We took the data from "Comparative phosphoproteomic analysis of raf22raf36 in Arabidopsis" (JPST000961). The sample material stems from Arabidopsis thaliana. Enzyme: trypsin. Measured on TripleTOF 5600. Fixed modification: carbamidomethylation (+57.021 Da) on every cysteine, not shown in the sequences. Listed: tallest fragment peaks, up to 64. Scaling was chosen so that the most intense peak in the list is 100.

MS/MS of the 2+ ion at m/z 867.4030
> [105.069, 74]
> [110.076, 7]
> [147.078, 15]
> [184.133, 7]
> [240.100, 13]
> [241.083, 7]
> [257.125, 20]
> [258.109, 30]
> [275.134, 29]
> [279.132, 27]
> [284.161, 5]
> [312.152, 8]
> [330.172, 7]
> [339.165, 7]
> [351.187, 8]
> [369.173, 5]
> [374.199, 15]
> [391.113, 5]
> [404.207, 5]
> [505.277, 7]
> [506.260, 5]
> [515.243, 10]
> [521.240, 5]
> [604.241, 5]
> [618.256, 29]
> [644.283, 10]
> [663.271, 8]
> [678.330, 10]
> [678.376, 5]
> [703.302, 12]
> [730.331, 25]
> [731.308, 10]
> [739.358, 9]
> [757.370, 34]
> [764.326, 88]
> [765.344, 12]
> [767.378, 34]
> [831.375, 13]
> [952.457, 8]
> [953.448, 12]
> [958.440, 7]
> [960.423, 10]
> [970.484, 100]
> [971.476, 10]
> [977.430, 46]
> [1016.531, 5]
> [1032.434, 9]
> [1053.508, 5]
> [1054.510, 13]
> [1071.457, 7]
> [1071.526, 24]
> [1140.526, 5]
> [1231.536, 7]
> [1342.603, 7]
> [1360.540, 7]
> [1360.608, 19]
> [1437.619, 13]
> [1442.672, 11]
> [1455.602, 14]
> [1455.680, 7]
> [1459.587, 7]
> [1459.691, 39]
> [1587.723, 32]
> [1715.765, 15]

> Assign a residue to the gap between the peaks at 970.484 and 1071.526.
Observed 101.042, residue mass 101.048, matched to threonine (T).

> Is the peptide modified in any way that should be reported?
No, none.

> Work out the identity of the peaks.
970.484 is b9, 764.326 is y6, 977.430 is y8, 1459.691 is b13, 757.370 is b7, 1587.723 is b14, 258.109 is y2-NH3, 275.134 is y2, 1071.526 is b10, 257.125 is y2-H2O, 1360.608 is b12, 147.078 is y1, 374.199 is y3, 1054.510 is b10-NH3, 953.448 is b9-NH3, 1442.672 is b13-NH3, 515.243 is b5, 644.283 is b6, 960.423 is y8-NH3, 739.358 is b7-H2O, 312.152 is b3-H2O, 663.271 is y5, 952.457 is b9-H2O, 330.172 is b3, 1342.603 is b12-H2O, 369.173 is b4-H2O, 1053.508 is b10-H2O

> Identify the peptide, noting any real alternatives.
DTLGQEINVTCEVQQ
Confidence in the match: high, 99%

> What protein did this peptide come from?
ATP synthase subunit beta, chloroplastic (atpB, P19366), residues 53 to 67.

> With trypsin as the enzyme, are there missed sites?
Count: 0.

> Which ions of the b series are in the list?
b3, b5, b6, b7, b9, b10, b12, b13 and b14.